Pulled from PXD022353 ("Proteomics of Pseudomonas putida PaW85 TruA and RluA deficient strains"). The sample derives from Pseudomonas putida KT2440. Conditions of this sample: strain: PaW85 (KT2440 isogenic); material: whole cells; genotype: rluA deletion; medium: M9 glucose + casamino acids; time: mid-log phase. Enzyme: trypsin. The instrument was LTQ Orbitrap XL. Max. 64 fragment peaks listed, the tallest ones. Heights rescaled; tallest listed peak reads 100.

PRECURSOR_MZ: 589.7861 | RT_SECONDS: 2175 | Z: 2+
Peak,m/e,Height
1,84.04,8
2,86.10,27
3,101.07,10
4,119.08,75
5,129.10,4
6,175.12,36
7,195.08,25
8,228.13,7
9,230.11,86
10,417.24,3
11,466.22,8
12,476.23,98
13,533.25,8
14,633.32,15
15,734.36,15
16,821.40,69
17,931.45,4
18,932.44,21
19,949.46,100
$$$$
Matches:
* TQQSTSEIER | confident
Modified residues: none | Formula: C46H79N15O21 | Calculated monoisotopic mass: 1177.5575 Da | Mass error: +0.1 ppm | Explained intensity: 65% | Source protein: Methyl-accepting chemotaxis transducer (PP_0317, Q88R17) | Residues: 420-429 | Organism: Pseudomonas putida | Measured neutral mass: 1177.558 Da | Order not fixed by the main ion series: T1-Q2, S6-E7, I8-E9
Fragment annotation:
imm. E-18 84.04
imm. L/I 86.10
imm. Q 101.07
y1 175.12
b2 230.11
y3 417.24
y8-18(2+) 466.22
y5 633.32
y6 734.36
y7 821.40
y8-18 931.45
y8-17 932.44
y8 949.46